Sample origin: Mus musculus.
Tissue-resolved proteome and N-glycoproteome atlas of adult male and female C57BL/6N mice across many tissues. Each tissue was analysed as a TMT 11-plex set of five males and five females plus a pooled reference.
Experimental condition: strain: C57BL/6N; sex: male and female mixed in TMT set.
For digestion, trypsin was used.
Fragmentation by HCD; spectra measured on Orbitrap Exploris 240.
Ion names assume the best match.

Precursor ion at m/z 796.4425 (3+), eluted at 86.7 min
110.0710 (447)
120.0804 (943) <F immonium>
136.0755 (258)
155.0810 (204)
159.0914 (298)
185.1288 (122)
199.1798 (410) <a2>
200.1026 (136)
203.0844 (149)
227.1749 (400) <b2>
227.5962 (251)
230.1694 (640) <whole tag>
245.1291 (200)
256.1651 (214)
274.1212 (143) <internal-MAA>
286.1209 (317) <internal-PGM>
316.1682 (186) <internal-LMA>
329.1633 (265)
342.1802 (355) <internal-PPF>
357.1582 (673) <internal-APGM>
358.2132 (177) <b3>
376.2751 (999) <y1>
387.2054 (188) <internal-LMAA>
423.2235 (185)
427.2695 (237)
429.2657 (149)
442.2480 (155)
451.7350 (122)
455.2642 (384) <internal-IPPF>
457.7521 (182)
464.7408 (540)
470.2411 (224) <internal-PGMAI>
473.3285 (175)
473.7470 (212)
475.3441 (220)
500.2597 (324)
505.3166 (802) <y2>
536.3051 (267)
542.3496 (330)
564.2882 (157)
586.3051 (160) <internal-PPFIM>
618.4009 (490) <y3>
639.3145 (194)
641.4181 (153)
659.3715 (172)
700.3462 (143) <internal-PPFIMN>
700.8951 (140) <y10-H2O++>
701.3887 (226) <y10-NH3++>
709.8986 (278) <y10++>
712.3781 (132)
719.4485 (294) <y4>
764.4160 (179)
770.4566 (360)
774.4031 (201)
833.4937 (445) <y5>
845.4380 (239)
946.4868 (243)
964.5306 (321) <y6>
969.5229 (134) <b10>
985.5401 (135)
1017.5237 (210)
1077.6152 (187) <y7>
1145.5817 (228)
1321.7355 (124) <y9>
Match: ILMAAPGMAIPPFIMNTLEK(tmt)
Conf.: almost certain, 99%
Chemical formula: C107[13C]4H184N23[15N]O27S3
Precursor mass error: +1.1 ppm
Bonds covered: 11 of 19
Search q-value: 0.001
Protein: Sideroflexin-1 (Sfxn1, Q99JR1)
Position in protein: 234-253
Taxon: Mus musculus
Order not fixed by the main ion series: A4-I10, P12-F13